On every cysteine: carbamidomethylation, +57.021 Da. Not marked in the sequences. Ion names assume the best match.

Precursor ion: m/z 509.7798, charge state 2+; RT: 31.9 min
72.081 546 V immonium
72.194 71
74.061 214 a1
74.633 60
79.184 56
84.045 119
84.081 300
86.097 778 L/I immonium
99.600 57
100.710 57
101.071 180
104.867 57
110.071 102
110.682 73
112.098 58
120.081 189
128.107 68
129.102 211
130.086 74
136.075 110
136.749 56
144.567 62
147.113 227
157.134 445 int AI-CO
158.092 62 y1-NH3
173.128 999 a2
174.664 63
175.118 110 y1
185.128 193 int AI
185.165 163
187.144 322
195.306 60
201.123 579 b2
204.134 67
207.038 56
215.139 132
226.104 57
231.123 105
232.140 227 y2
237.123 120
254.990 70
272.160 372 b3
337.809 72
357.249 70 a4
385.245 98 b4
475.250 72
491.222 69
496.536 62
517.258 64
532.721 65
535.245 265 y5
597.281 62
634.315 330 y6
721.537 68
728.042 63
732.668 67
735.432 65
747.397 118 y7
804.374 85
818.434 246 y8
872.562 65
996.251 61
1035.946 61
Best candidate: TVAIVTSDGR, probability 0.99
Molecular formula: C42H75N13O16 | Monoisotopic mass: 1017.5455 Da | Error: -0.4 ppm | Matched intensity: 56% | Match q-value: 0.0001 | Protein match: U6 snRNA-associated Sm-like protein LSm8 (LSM8, A0A8P4G5S1) | Residues: 12-21 | Species: Dicentrarchus labrax | Precursor neutral mass: 1017.545 Da | Residues whose order the peaks leave open: T1-V2, T6-D8

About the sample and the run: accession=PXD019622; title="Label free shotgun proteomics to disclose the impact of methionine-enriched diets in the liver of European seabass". The biological material was derived from Dicentrarchus labrax. Recorded for this sample: material: liver; time: 85 days of feeding. The sample was digested using trypsin. Mass spectrometer used: Q Exactive.